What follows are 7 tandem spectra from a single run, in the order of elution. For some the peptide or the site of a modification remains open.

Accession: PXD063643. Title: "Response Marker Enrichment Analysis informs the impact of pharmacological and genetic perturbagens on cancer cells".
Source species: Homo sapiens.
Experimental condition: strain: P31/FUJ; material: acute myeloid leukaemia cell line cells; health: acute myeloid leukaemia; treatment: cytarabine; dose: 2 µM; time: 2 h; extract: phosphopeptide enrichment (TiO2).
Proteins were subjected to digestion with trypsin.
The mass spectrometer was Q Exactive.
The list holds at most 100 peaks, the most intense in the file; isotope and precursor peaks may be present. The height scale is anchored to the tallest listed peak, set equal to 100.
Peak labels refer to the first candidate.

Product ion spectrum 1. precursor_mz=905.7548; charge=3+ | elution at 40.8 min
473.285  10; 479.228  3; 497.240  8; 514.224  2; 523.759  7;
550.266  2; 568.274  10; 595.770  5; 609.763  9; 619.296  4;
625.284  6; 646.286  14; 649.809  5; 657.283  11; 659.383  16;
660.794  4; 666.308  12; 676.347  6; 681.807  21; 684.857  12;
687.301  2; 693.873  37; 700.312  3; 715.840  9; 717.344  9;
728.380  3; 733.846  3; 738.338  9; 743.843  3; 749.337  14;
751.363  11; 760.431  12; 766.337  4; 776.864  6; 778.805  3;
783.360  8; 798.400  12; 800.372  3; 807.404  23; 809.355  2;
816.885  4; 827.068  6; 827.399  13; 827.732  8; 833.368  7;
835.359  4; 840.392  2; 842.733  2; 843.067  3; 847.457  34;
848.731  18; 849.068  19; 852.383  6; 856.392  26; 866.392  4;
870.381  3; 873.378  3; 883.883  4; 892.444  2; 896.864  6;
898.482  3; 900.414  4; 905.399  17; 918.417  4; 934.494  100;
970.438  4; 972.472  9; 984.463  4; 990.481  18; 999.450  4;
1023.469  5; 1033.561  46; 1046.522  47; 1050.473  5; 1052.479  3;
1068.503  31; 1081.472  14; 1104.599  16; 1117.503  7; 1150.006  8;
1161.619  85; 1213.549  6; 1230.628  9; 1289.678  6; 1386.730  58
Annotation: y4+ at 473.285; y6+ at 659.383; y14-H2O++ at 684.857; y14++ at 693.873; y7+ at 760.431; y8+ at 847.457; y9+ at 934.494; y10+ at 1033.561; y11+ at 1104.599; b12-H3PO4+ at 1117.503; y12+ at 1161.619; y13+ at 1289.678; y14+ at 1386.730
Sequence: S[+79.9663]SSLSAANTSQTNPQGAVSSTVSGLQR (prob. 0.35) / SSSLS[+79.9663]AANTSQTNPQGAVSSTVSGLQR (prob. 0.25) / SSS[+79.9663]LSAANTSQTNPQGAVSSTVSGLQR (prob. 0.15) / SS[+79.9663]SLSAANTSQTNPQGAVSSTVSGLQR (prob. 0.10) / anything else (prob. 0.15)
The doubt is over which residue is modified.

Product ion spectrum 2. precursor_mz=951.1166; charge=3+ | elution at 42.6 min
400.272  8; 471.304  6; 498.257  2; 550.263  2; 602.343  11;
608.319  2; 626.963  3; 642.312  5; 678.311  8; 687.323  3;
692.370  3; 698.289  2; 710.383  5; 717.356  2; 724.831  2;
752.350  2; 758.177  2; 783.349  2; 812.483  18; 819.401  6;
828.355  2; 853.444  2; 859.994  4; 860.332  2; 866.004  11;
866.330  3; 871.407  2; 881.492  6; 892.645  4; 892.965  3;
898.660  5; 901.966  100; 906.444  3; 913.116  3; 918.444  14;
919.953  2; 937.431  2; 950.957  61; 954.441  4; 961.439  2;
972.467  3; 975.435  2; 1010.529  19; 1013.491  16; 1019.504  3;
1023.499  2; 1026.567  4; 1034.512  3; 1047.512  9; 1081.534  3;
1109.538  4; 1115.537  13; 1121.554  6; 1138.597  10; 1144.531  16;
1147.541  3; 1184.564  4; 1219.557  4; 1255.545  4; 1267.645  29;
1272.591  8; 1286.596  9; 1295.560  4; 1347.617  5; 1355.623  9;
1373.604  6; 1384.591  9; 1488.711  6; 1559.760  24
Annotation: y4+ at 471.304; y5+ at 602.343; b13++ at 687.323; b7-H2O+ at 692.370; b7+ at 710.383; y7+ at 812.483; b10+ at 1013.491; y20-H3PO4++ at 1115.537; y10-H3PO4+ at 1138.597; b11+ at 1144.531; y10-NH3+ at 1219.557; y11-H3PO4+ at 1267.645; b12+ at 1272.591; y11-H2O+ at 1347.617; b13-H2O+ at 1355.623
Sequence: SVISHSVTSDMQTIEQES[+79.9663]PIMAKPR (prob. 0.99)
Modifications: phosphorylation on S18

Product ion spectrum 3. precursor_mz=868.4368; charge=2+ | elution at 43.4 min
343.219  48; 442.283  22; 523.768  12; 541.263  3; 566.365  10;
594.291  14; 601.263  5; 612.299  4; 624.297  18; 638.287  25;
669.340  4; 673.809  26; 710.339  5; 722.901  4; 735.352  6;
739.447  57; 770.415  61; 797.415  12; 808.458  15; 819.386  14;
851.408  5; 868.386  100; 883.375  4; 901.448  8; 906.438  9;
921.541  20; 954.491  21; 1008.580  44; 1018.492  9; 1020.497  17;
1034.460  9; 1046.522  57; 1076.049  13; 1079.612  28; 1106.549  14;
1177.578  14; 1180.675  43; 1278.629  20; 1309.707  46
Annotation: y4+ at 442.283; b6-H2O+ at 541.263; b7-H2O+ at 612.299; y7+ at 739.447; y8-H3PO4+ at 808.458; y8+ at 906.438; y9-H3PO4+ at 921.541; y10-H3PO4+ at 1008.580; y11-H3PO4+ at 1079.612; y10+ at 1106.549; y11+ at 1177.578; y12-H3PO4+ at 1180.675; y12+ at 1278.629; y13-H3PO4+ at 1309.707
Sequence: SAAVETASLS[+79.9663]PSLVPAR (prob. 0.99)
Modifications: phosphorylation on S10

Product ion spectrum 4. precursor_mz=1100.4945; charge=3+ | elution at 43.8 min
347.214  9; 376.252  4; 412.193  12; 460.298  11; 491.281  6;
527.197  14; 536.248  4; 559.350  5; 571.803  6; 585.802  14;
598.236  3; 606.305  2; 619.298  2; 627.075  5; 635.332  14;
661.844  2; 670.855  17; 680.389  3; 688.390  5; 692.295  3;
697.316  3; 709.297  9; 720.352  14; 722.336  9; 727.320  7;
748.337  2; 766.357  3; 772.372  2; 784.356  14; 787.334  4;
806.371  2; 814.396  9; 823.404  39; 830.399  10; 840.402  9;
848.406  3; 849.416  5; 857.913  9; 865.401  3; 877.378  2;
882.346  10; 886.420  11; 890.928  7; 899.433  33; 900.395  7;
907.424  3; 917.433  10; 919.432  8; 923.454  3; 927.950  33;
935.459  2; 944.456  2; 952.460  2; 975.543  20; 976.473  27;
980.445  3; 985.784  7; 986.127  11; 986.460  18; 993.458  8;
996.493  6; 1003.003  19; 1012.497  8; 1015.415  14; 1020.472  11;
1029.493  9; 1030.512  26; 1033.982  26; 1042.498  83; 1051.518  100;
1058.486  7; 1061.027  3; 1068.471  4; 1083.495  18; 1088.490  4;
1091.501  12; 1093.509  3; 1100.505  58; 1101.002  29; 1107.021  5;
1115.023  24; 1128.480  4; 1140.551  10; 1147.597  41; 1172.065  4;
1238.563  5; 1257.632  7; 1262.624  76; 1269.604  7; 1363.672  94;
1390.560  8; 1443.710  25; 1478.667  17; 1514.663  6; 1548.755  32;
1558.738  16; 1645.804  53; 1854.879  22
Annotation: y3+ at 376.252; y4+ at 491.281; y5+ at 606.305; y6+ at 720.352; y7-H2O+ at 830.399; y7+ at 848.406; y8-H3PO4+ at 917.433; y17-H3PO4++ at 927.950; y8+ at 1015.415; y9-H3PO4+ at 1030.512; y19-H3PO4++ at 1058.486; y20-H3PO4++ at 1115.023; y9+ at 1128.480; y10-H2O+ at 1238.563; y11-H3PO4+ at 1257.632; y13-H3PO4+ at 1443.710; y26++ at 1478.667; y14-H3PO4+ at 1558.738; y17-H3PO4+ at 1854.879
Sequence: FVPAENDSILM[+15.9949]NPAQDGEVQLS[+79.9663]QNDDKTK (prob. 0.99)
Modifications: oxidation on M11 and phosphorylation on S22

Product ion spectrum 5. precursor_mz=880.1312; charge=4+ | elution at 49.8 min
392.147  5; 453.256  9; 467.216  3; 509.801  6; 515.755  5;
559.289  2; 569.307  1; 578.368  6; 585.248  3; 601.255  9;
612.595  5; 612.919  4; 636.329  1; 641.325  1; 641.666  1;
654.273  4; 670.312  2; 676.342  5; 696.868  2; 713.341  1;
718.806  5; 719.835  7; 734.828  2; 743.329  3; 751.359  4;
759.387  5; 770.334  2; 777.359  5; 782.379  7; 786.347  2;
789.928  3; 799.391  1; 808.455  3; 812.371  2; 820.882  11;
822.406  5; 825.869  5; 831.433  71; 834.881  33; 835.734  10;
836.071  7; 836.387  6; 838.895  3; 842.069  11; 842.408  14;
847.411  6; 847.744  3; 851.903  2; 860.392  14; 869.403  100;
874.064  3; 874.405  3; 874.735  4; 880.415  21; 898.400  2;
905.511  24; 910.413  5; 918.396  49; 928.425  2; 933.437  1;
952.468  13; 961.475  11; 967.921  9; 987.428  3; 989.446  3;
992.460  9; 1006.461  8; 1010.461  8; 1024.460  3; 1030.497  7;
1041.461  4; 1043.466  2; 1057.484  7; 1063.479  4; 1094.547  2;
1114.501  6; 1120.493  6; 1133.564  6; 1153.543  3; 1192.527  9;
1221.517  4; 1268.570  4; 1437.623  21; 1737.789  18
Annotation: int DEF at 392.147; b6-H3PO4+ at 578.368; y16+++ at 612.595; y6+ at 636.329; b12++ at 654.273; b6+ at 676.342; b13++ at 718.806; y13-H2O++ at 719.835; b7-H2O+ at 759.387; y14-H2O++ at 777.359; y7-NH3+ at 782.379; y7+ at 799.391; y15-H3PO4++ at 820.882; y16-H3PO4++ at 869.403; y8-H2O+ at 910.413; y16++ at 918.396; y8+ at 928.425; y17++ at 967.921; b9-NH3+ at 989.446; y18-H3PO4++ at 992.460; b9+ at 1006.461; y18++ at 1041.461; y9+ at 1043.466; b10+ at 1063.479; b11-H3PO4+ at 1094.547; y20-H3PO4++ at 1114.501; y10-H2O+ at 1153.543; b11+ at 1192.527; y11-H2O+ at 1268.570; y16-H3PO4+ at 1737.789
Sequence: VKAS[+79.9663]PITNDGEDEFVPS[+79.9663]DGLDKDEYTFSPGK (prob. 0.55) / VKAS[+79.9663]PITNDGEDEFVPSDGLDKDEYTFS[+79.9663]PGK (prob. 0.30) / anything else (prob. 0.15)
The doubt is over which residue is modified.

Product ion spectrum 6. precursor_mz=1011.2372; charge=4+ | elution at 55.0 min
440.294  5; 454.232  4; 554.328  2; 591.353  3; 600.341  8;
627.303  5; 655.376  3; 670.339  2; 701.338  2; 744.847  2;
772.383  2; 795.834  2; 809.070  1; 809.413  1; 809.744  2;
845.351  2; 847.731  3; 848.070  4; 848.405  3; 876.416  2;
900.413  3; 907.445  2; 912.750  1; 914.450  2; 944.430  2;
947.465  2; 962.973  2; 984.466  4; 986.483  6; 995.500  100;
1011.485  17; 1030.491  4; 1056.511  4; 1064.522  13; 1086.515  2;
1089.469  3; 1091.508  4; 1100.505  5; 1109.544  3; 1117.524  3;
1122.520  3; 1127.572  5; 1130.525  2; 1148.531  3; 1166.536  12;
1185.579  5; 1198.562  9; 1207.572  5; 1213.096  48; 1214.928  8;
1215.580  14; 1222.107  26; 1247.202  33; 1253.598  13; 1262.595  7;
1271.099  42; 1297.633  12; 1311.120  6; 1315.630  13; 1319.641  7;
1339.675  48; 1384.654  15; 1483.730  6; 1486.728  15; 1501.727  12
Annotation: y4+ at 440.294; y5+ at 554.328; y6+ at 655.376; y12++ at 670.339; y23+++ at 847.731; y23+++ isotope at 848.070; y23+++ 2nd isotope at 848.405; y18-H2O++ at 986.483; y18++ at 995.500; y20++ at 1122.520; y10+ at 1127.572; b11+ at 1130.525; y33+++ at 1185.579; y23-H3PO4++ at 1222.107; y23-NH3++ at 1262.595; y23++ at 1271.099; b13-H2O+ at 1297.633; b13+ at 1315.630; y12+ at 1339.675; b14-H2O+ at 1384.654; b15-H2O+ at 1483.730; y13+ at 1486.728; b15+ at 1501.727
Sequence: SVVSDLEADDVKGSVPLSSS[+79.9663]PPATHFPDETEITNPVPK (prob. 0.65) / SVVSDLEADDVKGSVPLSS[+79.9663]SPPATHFPDETEITNPVPK (prob. 0.15) / SVVSDLEADDVKGSVPLS[+79.9663]SSPPATHFPDETEITNPVPK (prob. 0.10)
The doubt is over which residue is modified.

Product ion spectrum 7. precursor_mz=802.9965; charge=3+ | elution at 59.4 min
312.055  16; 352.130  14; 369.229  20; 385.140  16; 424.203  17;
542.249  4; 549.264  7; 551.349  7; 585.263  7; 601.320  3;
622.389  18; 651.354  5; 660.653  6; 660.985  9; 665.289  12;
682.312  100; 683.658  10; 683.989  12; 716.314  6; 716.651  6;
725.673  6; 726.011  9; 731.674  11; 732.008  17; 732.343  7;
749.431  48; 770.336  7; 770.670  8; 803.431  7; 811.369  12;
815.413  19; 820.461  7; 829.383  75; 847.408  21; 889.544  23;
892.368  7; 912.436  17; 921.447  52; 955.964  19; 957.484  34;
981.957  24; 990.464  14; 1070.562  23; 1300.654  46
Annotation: b3+ at 312.055; y3+ at 385.140; int PDSEI at 542.249; y5+ at 585.263; y6-NH3+ at 665.289; y6+ at 682.312; precursor-H3PO4+++ at 770.336; precursor-H3PO4+++ isotope at 770.670; y7-H2O+ at 811.369; y14++ at 815.413; y7+ at 829.383; y16-H2O++ at 912.436; y16++ at 921.447; y17-H3PO4++ at 955.964; y8+ at 957.484; y9+ at 1070.562; y11+ at 1300.654
Sequence: SGS[+79.9663]SS[+79.9663]PDSEITELKFPSINHD (prob. 0.45) / S[+79.9663]GSSS[+79.9663]PDSEITELKFPSINHD (prob. 0.30) / SGSS[+79.9663]S[+79.9663]PDSEITELKFPSINHD (prob. 0.20)
The doubt is over which residue is modified.